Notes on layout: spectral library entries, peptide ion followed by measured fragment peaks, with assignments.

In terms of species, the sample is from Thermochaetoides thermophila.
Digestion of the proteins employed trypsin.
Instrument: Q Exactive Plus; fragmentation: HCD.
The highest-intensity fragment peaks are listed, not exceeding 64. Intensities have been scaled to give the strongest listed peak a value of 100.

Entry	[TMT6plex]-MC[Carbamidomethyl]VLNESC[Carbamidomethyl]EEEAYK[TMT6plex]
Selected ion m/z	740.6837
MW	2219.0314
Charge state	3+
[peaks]
1931.645=7
1352.577=9 [b9]
1223.538=10 [b8]
1167.579=12
1157.534=6 [y7]
1063.506=36 [b7]
1052.490=11
1045.498=15 [b7-18]
1035.522=13
997.501=15 [y6]
979.489=10 [y6-18]
976.477=44 [b6]
952.486=16
948.481=11 [a6]
868.464=27 [y5]
866.410=43
853.421=22
850.448=7 [y5-18]
847.437=40 [b5]
760.477=13
754.351=12
751.382=36
733.393=67 [b4]
730.883=18
673.863=15
663.421=5
636.357=33
620.308=52 [b3]
610.375=68 [y3]
592.313=11 [a3]
565.825=8
560.271=6
550.337=19
539.338=84 [y2]
521.240=12 [b2]
505.316=35
488.740=19
463.305=8
419.123=8 [C[Carbamidomethyl]EE internal]
377.678=6
376.275=100 [y1]
367.199=7
290.080=10 [C[Carbamidomethyl]E internal]
259.091=10 [EE internal]
248.180=14
244.092=12 [NE internal]
241.081=11 [EE-18 internal]
230.170=22 [tag ion]
216.097=8 [NE-28 internal]
199.070=8
193.096=46
173.467=22
159.091=27
149.577=9
149.571=13
149.564=15
149.558=45
149.550=17
149.544=18
149.538=10
148.075=7
136.075=8 [immonium Y]
133.043=11 [immonium C(cam)]
102.055=11 [immonium E]
$$$$
Probability: 0.99

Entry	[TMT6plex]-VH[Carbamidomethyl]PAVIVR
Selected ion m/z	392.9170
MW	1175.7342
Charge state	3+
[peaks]
654.428=61 [y6]
637.402=4 [y6-17]
628.394=1
626.384=1
557.376=8 [y5]
523.318=2 [b2]
512.347=1
495.322=1 [a2]
486.339=12 [y4]
480.317=2 [PAVIV internal]
395.741=5 [b5(2+)]
387.270=5 [y3]
381.744=1
381.249=7 [PAVI internal]
376.255=3
370.244=3 [y3-17]
365.238=1
353.254=5
346.207=8 [b4(2+)]
332.209=8
329.237=32 [b1]
328.254=5
328.234=1
310.688=3 [b3(2+)]
301.243=19 [a1]
284.196=2 [AVI internal]
274.186=3 [y2]
268.165=20 [PAV internal]
262.162=58 [b2(2+)]
261.661=3
257.160=7 [y2-17]
248.165=100
247.663=4
240.168=13
230.170=22 [tag ion]
229.166=1
213.159=5 [VI internal]
185.164=3 [VI-28 internal]
179.092=2
175.118=16 [y1]
173.468=2
173.149=1
169.097=13 [PA internal]
167.092=69
158.092=3 [y1-17]
152.081=4
149.023=1
142.097=1
141.102=3 [PA-28 internal]
116.070=1
112.087=1 [immonium R-17]
110.071=2 [immonium H]
$$$$
Probability: 0.90

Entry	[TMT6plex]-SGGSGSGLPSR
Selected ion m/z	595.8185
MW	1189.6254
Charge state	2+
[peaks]
1098.377=5
1036.512=100
1035.514=67
1033.503=44
1032.506=13
1018.492=10
1016.519=11 [b10]
999.304=10
988.517=5 [a10]
961.467=29
874.436=22 [y10]
839.277=9
832.434=77 [b8]
817.414=7 [y9]
804.440=28 [a8]
787.427=4
786.437=4
760.393=4 [y8]
750.919=8
719.350=44 [b7]
715.400=10
688.358=9
679.883=18
679.379=5
679.245=4
673.359=5 [y7]
662.329=7 [b6]
629.357=16
617.323=6
586.812=39 [parent-18(2+)]
580.814=11
577.811=4
574.993=4
574.808=4
574.329=7
573.795=5
565.328=6
564.215=5
563.299=14
541.795=8
529.309=5 [y5]
518.275=4 [b4]
454.260=21
450.175=8
408.268=4
359.203=13 [y3]
357.066=5
344.683=15
342.176=44 [y3-17]
324.166=5
317.201=10 [b1]
309.164=11
295.167=5
289.206=5 [a1]
270.108=5
248.180=9
245.124=6 [y2-17]
230.169=28 [tag ion]
185.092=5
175.118=32 [y1]
173.465=9
136.075=20
112.086=4 [immonium R-17]
110.071=4
$$$$
Probability: 0.99

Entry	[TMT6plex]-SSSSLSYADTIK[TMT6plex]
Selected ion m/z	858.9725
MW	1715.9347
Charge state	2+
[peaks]
1562.823=33
1561.822=25
1560.816=19
1559.815=18
1558.816=4
1544.811=7
1542.806=3
1487.777=11
1400.747=10 [y11]
1359.683=5
1341.672=14 [b11]
1323.657=6 [b11-18]
1313.712=10 [y10]
1228.583=21 [b10]
1226.682=10 [y9]
1210.575=7 [b10-18]
1200.589=3 [a10]
1184.572=6
1139.651=9 [y8]
1127.540=76 [b9]
1109.519=4 [b9-18]
1026.566=40 [y7]
1012.513=20 [b8]
1008.557=3 [y7-18]
941.473=20 [b7]
939.534=22 [y6]
923.466=13 [b7-18]
913.480=9 [a7]
849.969=43 [parent-18(2+)]
843.968=11
840.964=4
837.462=11
836.963=9
786.455=3
781.919=5
778.413=42 [b6]
776.470=31 [y5]
760.403=9 [b6-18]
750.420=6 [a6]
705.434=26 [y4]
691.382=40 [b5]
673.373=7 [b5-18]
663.387=15 [a5]
590.406=100 [y3]
578.297=37 [b4]
560.287=7 [b4-18]
550.302=9 [a4]
491.265=18 [b3]
489.359=20 [y2]
463.270=8 [a3]
404.233=18 [b2]
376.275=77 [y1]
376.239=6 [a2]
317.201=21 [b1]
289.206=8 [a1]
248.180=6
230.170=76 [tag ion]
188.159=4
186.153=5
176.159=3
175.156=3
173.470=7
173.149=9
136.075=4 [immonium Y]
$$$$
Probability: 0.99

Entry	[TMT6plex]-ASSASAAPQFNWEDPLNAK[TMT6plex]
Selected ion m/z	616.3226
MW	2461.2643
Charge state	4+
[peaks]
1147.595=3 [b10]
1015.562=7 [y7]
1000.524=9 [b9]
988.413=3
917.378=29
900.353=10
886.519=11 [y6]
844.432=4 [y12(2+)]
802.350=7 [PQFNWE internal]
785.326=5
784.439=4
783.424=3
775.414=100 [b7]
774.417=4
771.492=40 [y5]
754.467=6 [y5-17]
747.418=7 [a7]
724.362=5
704.376=72 [b6]
703.376=4
701.438=8
686.362=9 [b6-18]
685.410=4
676.380=10 [a6]
674.438=13 [y4]
673.308=9 [PQFNW internal]
657.400=4
645.312=5
633.339=37 [b5]
601.352=4
572.323=6
561.354=89 [y3]
560.353=4
546.307=13 [b4]
545.198=3 [NWED internal]
544.329=10 [y3-17]
507.717=4
487.229=12 [PQFN internal]
475.271=7 [b3]
470.203=4
447.312=41 [y2]
444.301=3
431.153=5 [WED internal]
414.129=3
388.210=3
386.249=10 [y5(2+)]
377.735=5 [y5-17(2+)]
376.275=39 [y1]
373.186=8 [PQF internal]
343.686=13
325.186=6 [PLN internal]
308.168=10
301.129=3 [NW internal]
264.154=3
248.180=5
230.170=11 [tag ion]
226.118=24 [PQ internal]
211.144=5 [PL internal]
198.123=3 [PQ-28 internal]
183.149=11 [PL-28 internal]
173.468=6
159.091=10 [immonium W]
120.081=10 [immonium F]
115.086=5
$$$$
Probability: 0.99